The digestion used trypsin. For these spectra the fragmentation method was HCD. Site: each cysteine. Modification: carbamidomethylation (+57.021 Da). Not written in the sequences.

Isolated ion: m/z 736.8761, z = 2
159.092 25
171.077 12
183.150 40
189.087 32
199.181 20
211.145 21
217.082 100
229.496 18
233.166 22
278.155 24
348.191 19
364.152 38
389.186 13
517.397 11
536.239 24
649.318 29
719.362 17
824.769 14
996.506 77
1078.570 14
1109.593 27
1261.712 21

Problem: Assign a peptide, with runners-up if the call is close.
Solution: SEFLSFLIEEMK
Probability correct: 0.99

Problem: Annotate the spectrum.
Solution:
278.155,y(2)
536.239,y(4)
649.318,y(5)
996.506,y(8)
1109.593,y(9)
217.082,b(2)
364.152,b(3)
389.186,y(3)-H2O
189.087,a(2)
348.191,int FLS

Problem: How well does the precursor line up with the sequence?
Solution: Theoretical m/z = 736.8707, thus error = +7.3 ppm.